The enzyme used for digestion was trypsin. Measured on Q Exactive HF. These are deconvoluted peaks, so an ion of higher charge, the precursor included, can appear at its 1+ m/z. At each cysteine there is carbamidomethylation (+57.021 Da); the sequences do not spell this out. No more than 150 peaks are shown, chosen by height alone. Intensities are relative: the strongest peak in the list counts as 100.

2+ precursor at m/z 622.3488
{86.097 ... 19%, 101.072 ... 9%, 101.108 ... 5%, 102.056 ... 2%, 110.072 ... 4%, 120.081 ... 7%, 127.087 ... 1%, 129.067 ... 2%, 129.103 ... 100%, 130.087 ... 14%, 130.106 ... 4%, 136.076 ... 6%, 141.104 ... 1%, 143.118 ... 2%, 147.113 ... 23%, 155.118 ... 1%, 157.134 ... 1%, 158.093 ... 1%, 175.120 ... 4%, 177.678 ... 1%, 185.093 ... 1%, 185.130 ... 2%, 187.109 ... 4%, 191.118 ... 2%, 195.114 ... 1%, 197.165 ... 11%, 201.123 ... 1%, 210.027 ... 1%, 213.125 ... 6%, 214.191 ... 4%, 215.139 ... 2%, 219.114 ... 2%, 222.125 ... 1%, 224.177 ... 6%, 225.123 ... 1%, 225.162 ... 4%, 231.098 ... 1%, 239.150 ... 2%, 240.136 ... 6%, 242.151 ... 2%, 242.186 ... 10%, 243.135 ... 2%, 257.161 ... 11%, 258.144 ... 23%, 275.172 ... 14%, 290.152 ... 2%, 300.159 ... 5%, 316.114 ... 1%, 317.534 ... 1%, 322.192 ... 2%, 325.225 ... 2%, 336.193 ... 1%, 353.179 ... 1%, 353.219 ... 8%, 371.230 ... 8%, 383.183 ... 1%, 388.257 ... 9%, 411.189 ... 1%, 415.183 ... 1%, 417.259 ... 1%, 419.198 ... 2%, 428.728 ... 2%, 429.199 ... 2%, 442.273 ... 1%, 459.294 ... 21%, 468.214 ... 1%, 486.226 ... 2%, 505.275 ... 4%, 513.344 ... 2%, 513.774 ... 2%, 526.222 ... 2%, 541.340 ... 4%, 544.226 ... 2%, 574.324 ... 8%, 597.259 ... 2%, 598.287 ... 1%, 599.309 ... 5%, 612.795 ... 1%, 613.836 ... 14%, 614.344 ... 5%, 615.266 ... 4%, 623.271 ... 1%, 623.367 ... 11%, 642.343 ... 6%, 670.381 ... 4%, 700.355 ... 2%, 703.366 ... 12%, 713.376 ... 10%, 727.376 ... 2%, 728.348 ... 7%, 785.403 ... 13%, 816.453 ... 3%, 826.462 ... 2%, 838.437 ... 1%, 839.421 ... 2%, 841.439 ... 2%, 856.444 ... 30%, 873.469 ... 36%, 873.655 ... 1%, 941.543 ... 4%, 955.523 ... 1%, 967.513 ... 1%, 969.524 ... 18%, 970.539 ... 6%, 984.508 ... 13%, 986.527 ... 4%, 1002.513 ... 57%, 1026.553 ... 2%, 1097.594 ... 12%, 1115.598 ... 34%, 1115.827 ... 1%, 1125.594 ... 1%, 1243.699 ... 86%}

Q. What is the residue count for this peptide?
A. 11 residues.

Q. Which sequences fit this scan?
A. KLEGLEDALQK (99%)

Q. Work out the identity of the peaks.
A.
86.097,imm(L/I)
101.072,imm(Q)
101.108,a1
102.056,imm(E)
129.103,y1-H2O
130.087,y1-NH3
130.106,y1-H2O+i
147.113,y1
157.134,int AL-CO
185.130,int AL
214.191,a2
215.139,int LE-CO
224.177,b2-H2O
225.123,int LE-H2O
225.162,b2-NH3
242.151,int LQ
242.186,b2
243.135,int LE
257.161,y2-H2O
258.144,y2-NH3
275.172,y2
300.159,int LEG
316.114,int EDA
353.219,b3-H2O
371.230,b3
388.257,y3
415.183,int GLED
428.728,b8(2+)
429.199,int EGLE
442.273,y4-NH3
459.294,y4
513.344,a5
541.340,b5
574.324,y5
613.836,parent-NH3(2+)
670.381,b6
703.366,y6
785.403,b7
816.453,y7
838.437,b8-H2O
839.421,b8-NH3
856.444,b8
873.469,y8
969.524,b9
984.508,y9-H2O
1002.513,y9
1097.594,b10
1115.598,y10
1243.699,parent

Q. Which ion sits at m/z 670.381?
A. The ion at m/z 670.381 is b6, corresponding to the first 6 residues (KLEGLE), charge 1+.

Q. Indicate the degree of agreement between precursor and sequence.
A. theoretical_mz=622.3483; error=+0.9 ppm.

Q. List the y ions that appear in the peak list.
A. y1, y2, y3, y4, y5, y6, y7, y8, y9 and y10.

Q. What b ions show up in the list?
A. b2, b3, b5, b6, b7, b8, b9 and b10.